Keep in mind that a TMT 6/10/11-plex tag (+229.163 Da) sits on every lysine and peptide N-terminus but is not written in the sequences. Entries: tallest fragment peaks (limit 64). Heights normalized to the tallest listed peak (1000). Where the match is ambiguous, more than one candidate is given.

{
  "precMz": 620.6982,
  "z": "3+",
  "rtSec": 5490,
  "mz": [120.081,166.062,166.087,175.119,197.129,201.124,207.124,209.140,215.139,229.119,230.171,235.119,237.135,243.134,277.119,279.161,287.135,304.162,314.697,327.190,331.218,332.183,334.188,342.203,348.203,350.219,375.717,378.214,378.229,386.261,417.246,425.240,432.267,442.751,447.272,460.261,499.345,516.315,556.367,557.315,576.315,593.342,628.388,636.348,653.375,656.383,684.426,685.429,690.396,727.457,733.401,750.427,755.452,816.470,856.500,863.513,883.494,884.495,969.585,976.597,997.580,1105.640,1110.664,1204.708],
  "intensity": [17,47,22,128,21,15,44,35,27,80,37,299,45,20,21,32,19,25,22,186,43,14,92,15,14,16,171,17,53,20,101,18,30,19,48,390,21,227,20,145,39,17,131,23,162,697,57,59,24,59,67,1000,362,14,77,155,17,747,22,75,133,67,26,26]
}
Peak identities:
  750.427 y6
  884.495 b6
  656.383 b4
  460.261 b2
  755.452 b5
  235.119 int. PH
  516.315 y4
  327.190 y5 2+
  375.717 y6 2+
  653.375 y5
  863.513 y7
  557.315 b3
  997.580 b7
  628.388 a4
  175.119 y1
  417.246 y3
  334.188 int. PHV
  229.119 int. VE
  856.500 a6
  976.597 y8
  1105.640 y9
  733.401 y6-NH3
  727.457 a5
  447.272 int. LPHV
  237.135 int. HV
  207.124 int. PH-CO
  331.218 b1
  576.315 int. PHVIE
  230.171 cleaved tag
  209.140 int. HV-CO
  215.139 int. EI-CO
  1204.708 y10
  1110.664 b8
  304.162 y2
  636.348 y5-NH3
  969.585 a7
  197.129 int. PV
  243.134 int. EI
  287.135 y2-NH3
  425.240 int. EPVV
  350.219 int. HVI
  201.124 int. VE-CO
  342.203 int. VEI
  348.203 int. LPH
Peptide call: TEPVVEILPHVIER
Probability: 0.99
Calculated monoisotopic mass: 1859.0719 Da
Precursor error: +0.4 ppm
Cleavages seen: 13 of 13
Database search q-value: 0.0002
Protein's organism: Drosophila melanogaster

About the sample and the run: Taxonomy: Drosophila melanogaster. Experimental condition: run type: fraction series; strain: w1118; material: thorax (skeletal muscle), male; mixed conditions: age 1 week and 8 weeks; fraction: 14. The protease used was trypsin. The instrument was Orbitrap Fusion, and the fragmentation method was HCD.